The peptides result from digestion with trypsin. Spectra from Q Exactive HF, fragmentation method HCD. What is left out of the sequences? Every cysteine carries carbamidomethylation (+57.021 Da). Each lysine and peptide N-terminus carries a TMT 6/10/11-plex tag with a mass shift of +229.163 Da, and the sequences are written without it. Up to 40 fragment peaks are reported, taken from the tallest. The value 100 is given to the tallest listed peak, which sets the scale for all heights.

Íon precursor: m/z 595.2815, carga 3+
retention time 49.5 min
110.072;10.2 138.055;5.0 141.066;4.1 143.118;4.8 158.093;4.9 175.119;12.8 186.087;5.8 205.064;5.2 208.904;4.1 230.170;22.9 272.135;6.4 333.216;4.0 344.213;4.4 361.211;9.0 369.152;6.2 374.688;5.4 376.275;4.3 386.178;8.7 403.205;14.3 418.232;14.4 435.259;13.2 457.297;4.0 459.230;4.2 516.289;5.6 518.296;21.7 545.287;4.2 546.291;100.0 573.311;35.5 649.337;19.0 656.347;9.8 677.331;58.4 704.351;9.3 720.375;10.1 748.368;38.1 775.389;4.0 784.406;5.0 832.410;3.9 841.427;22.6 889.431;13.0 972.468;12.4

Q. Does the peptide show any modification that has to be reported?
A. Yes, the peptide has oxidation on M6.

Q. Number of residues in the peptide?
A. Length: 15 residues.

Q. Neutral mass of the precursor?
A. 1782.823 Da, which is the difference m/z − 1.00728 multiplied by 3.

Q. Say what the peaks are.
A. 175.119 -> y1, 403.205 -> y3, 516.289 -> y4, 573.311 -> y5, 704.351 -> y6, 775.389 -> y7, 832.410 -> y8, 889.431 -> y9, 361.211 -> b1, 418.232 -> b2, 546.291 -> b3, 677.331 -> b4, 748.368 -> b5, 158.093 -> y1-NH3, 272.135 -> y2-NH3, 386.178 -> y3-NH3, 972.468 -> y10-CH4SO, 333.216 -> a1, 518.296 -> a3, 649.337 -> a4, 720.375 -> a5, 186.087 -> internal GQ, 205.064 -> internal M[Oxidation]G, 230.170 -> intact tag

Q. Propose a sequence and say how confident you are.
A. MGQMAM[Oxidation]GGAMGINNR
Match probability: 0.99

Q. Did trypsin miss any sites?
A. There are none.